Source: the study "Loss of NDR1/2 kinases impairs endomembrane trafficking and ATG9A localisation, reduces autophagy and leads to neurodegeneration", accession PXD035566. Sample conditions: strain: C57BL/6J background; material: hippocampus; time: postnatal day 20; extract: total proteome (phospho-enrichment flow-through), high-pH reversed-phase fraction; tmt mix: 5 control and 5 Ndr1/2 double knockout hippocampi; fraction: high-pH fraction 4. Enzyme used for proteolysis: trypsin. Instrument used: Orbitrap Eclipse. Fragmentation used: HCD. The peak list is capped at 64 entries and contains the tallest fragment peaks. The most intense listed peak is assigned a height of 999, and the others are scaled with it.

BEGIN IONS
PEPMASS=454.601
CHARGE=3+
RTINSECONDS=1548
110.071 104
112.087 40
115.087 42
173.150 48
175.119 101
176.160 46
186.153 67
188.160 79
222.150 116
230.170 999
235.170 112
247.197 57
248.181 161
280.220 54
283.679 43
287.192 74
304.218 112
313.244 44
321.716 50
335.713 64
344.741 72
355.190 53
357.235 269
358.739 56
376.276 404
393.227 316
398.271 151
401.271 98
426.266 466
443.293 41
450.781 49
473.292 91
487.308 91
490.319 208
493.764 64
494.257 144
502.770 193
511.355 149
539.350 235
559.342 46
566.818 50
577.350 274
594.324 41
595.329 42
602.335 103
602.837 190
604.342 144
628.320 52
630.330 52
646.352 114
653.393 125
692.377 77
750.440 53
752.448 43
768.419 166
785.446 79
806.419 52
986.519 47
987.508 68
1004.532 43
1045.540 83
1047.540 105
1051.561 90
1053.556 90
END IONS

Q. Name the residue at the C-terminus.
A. Lysine (K)

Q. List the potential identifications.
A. (+229.16)-GRLNDSNK(+229.16) (confidence 99%)

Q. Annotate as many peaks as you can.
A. y1 376.28, y2 490.32, y3 577.35, y4 692.38, y5 806.42, b1 287.19, b2 443.29, b2(2+) 222.15, b4(2+) 335.71, b5 785.45, b5(2+) 393.23, b7 986.52, b7(2+) 493.76, y2-17 473.29, y3-18 559.34, b2-17 426.27, b3-17 539.35, b4-17 653.39, b5-17 768.42, immonium R-17 112.09, whole tag 230.17

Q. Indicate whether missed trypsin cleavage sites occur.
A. missed=1; after R2.